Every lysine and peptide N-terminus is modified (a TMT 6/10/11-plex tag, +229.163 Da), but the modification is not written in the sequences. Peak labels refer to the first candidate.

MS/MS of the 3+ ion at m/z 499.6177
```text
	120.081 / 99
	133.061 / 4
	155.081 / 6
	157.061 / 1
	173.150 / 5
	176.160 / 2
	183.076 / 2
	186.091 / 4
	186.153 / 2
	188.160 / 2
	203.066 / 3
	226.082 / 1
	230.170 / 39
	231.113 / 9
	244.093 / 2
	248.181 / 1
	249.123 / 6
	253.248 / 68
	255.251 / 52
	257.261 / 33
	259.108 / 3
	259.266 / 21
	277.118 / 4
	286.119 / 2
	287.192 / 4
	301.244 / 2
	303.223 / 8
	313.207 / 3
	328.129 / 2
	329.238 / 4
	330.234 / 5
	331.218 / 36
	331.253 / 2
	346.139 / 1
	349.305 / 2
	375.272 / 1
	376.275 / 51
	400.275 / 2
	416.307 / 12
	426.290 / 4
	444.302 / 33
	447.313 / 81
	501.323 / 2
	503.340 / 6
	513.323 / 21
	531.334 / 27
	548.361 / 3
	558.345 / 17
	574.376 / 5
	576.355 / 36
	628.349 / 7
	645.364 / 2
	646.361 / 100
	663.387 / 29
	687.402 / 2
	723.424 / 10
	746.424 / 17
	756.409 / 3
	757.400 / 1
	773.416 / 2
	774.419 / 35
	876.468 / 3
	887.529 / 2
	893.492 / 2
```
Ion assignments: {"646.361": "b4", "120.081": "F immonium", "447.313": "y2", "376.275": "y1", "230.170": "whole tag", "331.218": "b1", "576.355": "y3", "774.419": "b5", "444.302": "b2", "531.334": "b3", "513.323": "b3-18", "746.424": "a5", "558.345": "y3-18", "416.307": "a2", "723.424": "y4", "303.223": "a1", "628.349": "b4-18", "249.123": "int FE-28", "503.340": "a3", "426.290": "b2-18", "277.118": "int FE", "756.409": "b5-18", "203.066": "int SD", "259.108": "int FE-18", "244.093": "int DQ", "757.400": "b5-17"}
Call: TLSDQFEAK (prob. 0.99)
Modifications: only the fixed ones
Molecular formula: C61[13C]8H111N13[15N]2O21
Share of listed intensity explained: 69%
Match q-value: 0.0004

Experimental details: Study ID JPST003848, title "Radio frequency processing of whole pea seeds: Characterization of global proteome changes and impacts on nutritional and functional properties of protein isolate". Species of origin: Lathyrus oleraceus subsp. oleraceus. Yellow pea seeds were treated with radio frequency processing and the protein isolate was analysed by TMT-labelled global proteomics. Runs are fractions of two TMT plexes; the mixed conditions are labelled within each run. Conditions of this sample: material: seed protein isolate. Proteolysis: trypsin. Spectrometer: Q Exactive.